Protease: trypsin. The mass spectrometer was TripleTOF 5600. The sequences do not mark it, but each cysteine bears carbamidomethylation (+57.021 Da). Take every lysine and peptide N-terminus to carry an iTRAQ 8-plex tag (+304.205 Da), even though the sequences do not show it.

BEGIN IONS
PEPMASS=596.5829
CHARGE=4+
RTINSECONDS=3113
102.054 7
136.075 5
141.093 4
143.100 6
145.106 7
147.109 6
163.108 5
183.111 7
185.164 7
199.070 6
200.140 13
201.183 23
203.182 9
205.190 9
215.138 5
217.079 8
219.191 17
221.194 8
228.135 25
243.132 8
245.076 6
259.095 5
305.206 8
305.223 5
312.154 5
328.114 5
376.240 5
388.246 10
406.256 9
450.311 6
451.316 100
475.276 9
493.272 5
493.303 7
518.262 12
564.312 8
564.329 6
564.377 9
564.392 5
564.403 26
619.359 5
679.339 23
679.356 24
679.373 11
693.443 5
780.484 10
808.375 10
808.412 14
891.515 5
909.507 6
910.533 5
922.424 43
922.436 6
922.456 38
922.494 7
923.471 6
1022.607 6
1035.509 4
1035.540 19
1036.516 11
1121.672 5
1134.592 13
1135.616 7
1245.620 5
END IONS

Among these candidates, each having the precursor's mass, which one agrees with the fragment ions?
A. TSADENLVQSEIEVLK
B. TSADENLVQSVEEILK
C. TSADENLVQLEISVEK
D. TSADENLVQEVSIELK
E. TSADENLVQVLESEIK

TSADENLVQVLESEIK, choice E. Matched b and y ion counts: 10 for A, 10 for B, 9 for C, 11 for D and 14 for E.

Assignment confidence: confident, 99%
Assignments:
  451.316 y1
  564.403 y2
  679.356 b4
  1035.540 b7
  808.412 b5
  1134.592 b8
  780.484 y4
  475.276 b2-H2O
  406.256 b1
  102.054 imm. E
  909.507 y5
  564.329 b3
  922.436 b6
  1022.607 y6
  693.443 y3
  1121.672 y7
  1245.620 b9-NH3
  891.515 y5-H2O